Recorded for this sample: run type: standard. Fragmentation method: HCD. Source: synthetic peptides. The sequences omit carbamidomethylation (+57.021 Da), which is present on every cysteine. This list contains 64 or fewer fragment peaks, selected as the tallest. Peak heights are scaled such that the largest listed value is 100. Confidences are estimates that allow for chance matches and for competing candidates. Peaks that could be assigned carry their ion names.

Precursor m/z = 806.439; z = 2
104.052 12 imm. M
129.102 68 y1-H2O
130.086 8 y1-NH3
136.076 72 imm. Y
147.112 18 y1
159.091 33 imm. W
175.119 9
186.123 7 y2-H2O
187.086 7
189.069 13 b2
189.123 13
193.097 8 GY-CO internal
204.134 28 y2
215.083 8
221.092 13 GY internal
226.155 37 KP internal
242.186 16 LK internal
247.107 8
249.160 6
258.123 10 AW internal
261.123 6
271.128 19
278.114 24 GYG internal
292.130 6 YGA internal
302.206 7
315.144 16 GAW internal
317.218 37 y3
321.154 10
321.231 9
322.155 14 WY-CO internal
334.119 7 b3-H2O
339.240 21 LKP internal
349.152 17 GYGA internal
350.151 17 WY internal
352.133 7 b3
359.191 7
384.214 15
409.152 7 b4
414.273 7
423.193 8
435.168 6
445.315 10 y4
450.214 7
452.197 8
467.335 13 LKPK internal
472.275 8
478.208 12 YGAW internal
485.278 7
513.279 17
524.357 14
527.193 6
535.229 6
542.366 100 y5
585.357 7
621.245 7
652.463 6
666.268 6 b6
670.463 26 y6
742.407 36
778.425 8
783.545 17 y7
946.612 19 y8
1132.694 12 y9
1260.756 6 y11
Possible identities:
1. MGYGAWYLKPKLGK [0.99]
Matched intensity: 72%
Backbone bonds with an ion: 12 of 13
Precursor neutral mass: 1610.863 Da